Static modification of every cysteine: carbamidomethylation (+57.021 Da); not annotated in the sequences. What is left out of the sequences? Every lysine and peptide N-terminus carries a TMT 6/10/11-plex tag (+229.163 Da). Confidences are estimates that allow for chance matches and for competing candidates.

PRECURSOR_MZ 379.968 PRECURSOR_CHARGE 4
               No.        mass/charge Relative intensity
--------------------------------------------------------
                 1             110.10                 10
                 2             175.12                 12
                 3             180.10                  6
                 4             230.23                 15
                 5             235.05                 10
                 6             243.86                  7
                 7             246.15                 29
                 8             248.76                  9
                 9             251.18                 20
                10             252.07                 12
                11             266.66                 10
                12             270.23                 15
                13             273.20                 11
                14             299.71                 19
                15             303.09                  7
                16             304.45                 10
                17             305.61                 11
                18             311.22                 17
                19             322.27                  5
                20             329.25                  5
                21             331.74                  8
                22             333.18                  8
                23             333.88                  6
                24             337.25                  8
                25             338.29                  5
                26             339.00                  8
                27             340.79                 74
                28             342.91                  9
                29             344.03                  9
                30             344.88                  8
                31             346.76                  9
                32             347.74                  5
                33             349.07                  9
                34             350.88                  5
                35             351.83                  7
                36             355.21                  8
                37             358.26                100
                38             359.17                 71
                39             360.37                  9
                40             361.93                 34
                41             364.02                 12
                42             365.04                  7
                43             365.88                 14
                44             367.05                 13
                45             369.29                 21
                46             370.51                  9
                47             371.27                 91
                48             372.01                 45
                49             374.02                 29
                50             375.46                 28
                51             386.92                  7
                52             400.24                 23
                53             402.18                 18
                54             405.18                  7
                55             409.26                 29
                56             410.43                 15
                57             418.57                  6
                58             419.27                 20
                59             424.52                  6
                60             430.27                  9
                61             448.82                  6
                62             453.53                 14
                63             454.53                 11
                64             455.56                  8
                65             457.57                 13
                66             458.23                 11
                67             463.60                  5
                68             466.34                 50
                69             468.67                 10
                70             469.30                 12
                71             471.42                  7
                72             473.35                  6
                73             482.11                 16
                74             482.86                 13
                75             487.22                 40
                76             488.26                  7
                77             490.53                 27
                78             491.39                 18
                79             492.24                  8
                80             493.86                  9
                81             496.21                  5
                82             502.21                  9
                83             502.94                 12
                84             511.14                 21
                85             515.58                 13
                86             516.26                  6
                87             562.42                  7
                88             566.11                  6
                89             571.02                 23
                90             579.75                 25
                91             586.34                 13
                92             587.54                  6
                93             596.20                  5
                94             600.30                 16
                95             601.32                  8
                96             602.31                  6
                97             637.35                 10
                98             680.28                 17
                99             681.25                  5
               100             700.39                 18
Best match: LGSVNHPSHLAR 99%
Elemental formula: C63[13C]4H110N21[15N]O18
Cleavages seen: 9 of 11
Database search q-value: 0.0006
Observed mass: 1515.843 Da
Ions assigned: 175.12: y1 +R, 246.15: y2 +A, 359.17: y3 +L, 180.10: y3^2, 496.21: y4 +H, 680.28: y6 +PS, 340.79: y6^2, 409.26: y7^2 +H, 466.34: y8^2 +N, 400.24: b2 +LG, 487.22: b3 +S, 586.34: b4 +V, 700.39: b5 +N, 419.27: b6^2 +H, 579.75: b9^2 +PSH, 110.10: Imm-H, 360.37: y3 isotope, 488.26: b3 isotope, 681.25: y6 isotope

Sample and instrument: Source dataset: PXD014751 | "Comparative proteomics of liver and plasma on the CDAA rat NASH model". The sample under study is from Rattus norvegicus. Conditions of this sample: strain: Han Wistar (RjHan:WI); time: 12 weeks on diet; diet: CDAA and CSAA animals mixed in one TMT plex. Proteolytic enzyme: trypsin. Instrument: Orbitrap Fusion Lumos (fragmentation by CID). Fragment m/z values are accurate only to about 0.5.